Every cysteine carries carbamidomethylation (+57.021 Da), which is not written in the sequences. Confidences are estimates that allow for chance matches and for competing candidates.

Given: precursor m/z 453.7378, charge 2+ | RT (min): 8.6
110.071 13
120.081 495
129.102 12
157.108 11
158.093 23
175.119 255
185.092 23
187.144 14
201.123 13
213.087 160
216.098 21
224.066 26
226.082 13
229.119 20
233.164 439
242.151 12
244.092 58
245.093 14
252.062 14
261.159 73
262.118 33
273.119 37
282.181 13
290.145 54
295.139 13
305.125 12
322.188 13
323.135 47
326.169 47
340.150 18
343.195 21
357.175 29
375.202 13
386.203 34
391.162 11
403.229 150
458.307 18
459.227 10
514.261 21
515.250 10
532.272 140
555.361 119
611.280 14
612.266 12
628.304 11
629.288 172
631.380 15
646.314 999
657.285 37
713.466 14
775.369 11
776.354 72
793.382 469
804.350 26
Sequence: LFNELDR
Assignment confidence: secure, 99%
Modifications: none
Matched intensity: 83%
Bond coverage: 6 of 6
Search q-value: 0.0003
Neutral mass: 905.461 Da
Interpreted peaks: 120.08: F immonium, 157.11: y1-H2O, 158.09: y1-NH3, 175.12: y1, 201.12: internal-LD-CO, 216.10: internal-NE-CO, 226.08: internal-NE-H2O, 229.12: internal-LD, 233.16: a2, 244.09: internal-NE, 261.16: b2, 262.12: internal-FN, 273.12: y2-NH3, 290.15: y2, 357.18: internal-NEL, 375.20: b3, 386.20: y3-NH3, 391.16: internal-FNE, 403.23: y3, 514.26: y4-H2O, 515.25: y4-NH3, 532.27: y4, 628.30: y5-H2O, 629.29: y5-NH3, 646.31: y5, 775.37: y6-H2O, 776.35: y6-NH3, 793.38: y6

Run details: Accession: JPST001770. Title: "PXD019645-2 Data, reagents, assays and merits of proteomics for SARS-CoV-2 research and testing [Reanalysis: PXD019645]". The peptides come from proteins digested with trypsin. The experiment used Orbitrap Fusion Lumos as its mass spectrometer.